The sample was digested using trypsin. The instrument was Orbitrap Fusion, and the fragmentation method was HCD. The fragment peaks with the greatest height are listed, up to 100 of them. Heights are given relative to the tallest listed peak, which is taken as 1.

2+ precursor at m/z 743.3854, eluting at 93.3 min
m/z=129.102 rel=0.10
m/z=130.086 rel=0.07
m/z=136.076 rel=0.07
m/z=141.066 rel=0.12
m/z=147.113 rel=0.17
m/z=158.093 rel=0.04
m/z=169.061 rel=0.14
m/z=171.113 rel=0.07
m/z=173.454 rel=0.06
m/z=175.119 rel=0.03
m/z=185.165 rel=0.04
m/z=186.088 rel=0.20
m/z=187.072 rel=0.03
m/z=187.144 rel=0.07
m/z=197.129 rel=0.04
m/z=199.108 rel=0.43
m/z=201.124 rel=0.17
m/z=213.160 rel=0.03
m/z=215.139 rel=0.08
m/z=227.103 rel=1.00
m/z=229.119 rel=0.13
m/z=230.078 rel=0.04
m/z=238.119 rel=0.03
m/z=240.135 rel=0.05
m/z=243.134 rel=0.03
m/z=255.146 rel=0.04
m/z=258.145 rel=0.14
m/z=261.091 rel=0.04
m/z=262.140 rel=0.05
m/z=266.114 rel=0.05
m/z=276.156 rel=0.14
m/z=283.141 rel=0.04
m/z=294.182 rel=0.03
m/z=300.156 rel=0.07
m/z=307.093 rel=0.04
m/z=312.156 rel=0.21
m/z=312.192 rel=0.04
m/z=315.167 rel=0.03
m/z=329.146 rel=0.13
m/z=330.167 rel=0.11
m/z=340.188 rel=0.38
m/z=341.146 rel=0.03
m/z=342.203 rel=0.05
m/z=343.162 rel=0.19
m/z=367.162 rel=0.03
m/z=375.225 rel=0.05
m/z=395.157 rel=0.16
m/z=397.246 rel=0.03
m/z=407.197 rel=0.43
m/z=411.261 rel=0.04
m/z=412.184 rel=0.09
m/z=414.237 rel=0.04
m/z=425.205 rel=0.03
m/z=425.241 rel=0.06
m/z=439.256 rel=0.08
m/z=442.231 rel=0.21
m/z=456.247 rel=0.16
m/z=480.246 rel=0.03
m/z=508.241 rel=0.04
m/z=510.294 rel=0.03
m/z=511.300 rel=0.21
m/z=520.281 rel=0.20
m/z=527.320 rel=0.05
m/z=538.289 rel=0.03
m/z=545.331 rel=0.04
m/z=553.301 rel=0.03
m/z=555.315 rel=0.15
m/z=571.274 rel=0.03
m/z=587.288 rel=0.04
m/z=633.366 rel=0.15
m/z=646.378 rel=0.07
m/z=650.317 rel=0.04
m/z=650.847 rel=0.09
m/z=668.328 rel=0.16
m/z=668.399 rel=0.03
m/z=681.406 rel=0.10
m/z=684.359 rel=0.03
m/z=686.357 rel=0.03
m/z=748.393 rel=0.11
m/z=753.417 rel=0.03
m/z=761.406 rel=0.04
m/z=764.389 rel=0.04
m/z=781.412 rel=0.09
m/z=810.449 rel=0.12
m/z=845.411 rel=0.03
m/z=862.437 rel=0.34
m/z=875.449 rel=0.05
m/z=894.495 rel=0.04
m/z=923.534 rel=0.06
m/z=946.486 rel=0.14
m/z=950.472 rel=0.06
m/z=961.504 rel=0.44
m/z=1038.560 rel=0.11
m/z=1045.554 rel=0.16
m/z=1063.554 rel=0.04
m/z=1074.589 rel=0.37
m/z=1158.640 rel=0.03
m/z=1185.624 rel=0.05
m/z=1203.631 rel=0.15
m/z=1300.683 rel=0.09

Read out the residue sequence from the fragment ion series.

The precursor appears at m/z 743.3854 with charge 2+; its neutral mass is 1484.756 Da.

The y series is read from the C-terminus and starts from water plus a proton (19.018):
y1 147.113: +128.095 = K
y2 276.156: +129.043 = E
y3 407.197: +131.041 = M
y4 520.281: +113.084 = L/I
y5 633.366: +113.085 = L/I
y6 748.393: +115.027 = D
y7 862.437: +114.044 = N
y8 961.504: +99.067 = V
y9 1074.589: +113.085 = L/I
y10 1203.631: +129.042 = E
y11 1300.683: +97.052 = P
Remaining mass between the last y ion and MH+: 185.08 = a gap (could be A + N, or G + Q, in either order)

b series from the N-terminal end, starting value H+ (1.007):
b2 186.088: +185.081 = a gap (could be A + N, or G + Q, in either order)
b3 283.141: +97.053 = P
b4 412.184: +129.043 = E

What the steps support is [185.081 Da]PELVNDLLMEK; they leave the rest open. Read L as L or I.

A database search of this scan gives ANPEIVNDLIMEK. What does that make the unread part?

185.081 = AN (calculated 185.080)
Calculated mass 1484.754 Da; observed 1484.756 Da.

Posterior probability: 99%
Ions assigned:
y8 961.504
y3 407.197
int PEI 340.188
y9 1074.589
y7 862.437
int IVND 442.231
y4 520.281
b2 186.088
int NDL 343.162
y1 147.113
int PEIVND 668.328
b4-NH3 395.157
int EIVN 456.247
y10 1203.631
y5 633.366
b2-NH3 169.061
y2-H2O 258.145
y2 276.156
int VND 329.146
y6 748.393
y1-H2O 129.102
y11 1300.683
b4 412.184
y11 2+ 650.847
int PEIV 439.256
y1-NH3 130.086
y10-H2O 1185.624
int EIV 342.203
b3-NH3 266.114
a3 255.146
b5-NH3 508.241
b3 283.141
a2 158.093
y7-NH3 845.411
int PEIVN 553.301
int NPE 341.146